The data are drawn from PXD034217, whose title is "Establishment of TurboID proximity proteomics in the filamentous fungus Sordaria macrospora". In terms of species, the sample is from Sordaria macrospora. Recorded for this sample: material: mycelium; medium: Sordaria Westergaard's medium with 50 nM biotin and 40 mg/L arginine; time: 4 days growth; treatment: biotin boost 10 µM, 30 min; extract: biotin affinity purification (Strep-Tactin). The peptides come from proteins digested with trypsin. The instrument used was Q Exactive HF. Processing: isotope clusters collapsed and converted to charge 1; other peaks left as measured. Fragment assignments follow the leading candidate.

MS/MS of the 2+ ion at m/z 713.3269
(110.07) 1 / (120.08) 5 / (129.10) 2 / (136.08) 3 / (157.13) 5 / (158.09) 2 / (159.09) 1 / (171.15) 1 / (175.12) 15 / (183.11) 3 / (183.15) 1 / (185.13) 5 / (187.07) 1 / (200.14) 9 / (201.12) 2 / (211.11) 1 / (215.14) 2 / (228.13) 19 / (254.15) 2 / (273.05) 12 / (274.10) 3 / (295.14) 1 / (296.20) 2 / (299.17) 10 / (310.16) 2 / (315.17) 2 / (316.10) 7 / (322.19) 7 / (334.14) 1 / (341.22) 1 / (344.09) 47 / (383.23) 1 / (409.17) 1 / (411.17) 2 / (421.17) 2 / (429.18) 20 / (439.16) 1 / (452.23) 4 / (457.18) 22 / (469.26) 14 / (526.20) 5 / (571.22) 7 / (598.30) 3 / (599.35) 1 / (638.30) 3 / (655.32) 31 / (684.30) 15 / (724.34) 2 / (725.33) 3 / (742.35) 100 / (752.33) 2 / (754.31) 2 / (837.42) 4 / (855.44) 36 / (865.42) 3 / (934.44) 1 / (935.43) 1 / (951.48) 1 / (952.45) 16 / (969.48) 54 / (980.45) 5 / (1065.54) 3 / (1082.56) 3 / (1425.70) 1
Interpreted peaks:
  120.08 imm. F
  157.13 AL-CO internal
  158.09 y1-NH3
  175.12 y1
  183.11 IS-H2O internal
  185.13 AL internal
  187.07 GE internal
  200.14 LN-CO internal
  201.12 IS internal
  228.13 LN internal
  273.05 b2
  274.10 SGE internal
  295.14 FF internal
  299.17 ALN internal
  315.17 NIS internal
  316.10 a3
  322.19 y2
  334.14 GEF internal
  341.22 LNI internal
  344.09 b3
  421.17 SGEF internal
  429.18 a4
  439.16 b4-H2O
  452.23 y3-NH3
  457.18 b4
  469.26 y3
  571.22 b5
  598.30 y4
  638.30 y5-NH3
  655.32 y5
  684.30 b6
  724.34 y6-H2O
  725.33 y6-NH3
  742.35 y6
  754.31 b7-NH3
  837.42 y7-H2O
  855.44 y7
  951.48 y8-H2O
  952.45 y8-NH3
  969.48 y8
  1065.54 y9-NH3
  1082.56 y9
Suggested sequence: C(+39.99)EALNISGEFFR (confidence 0.75)
Observed mass: 1424.639 Da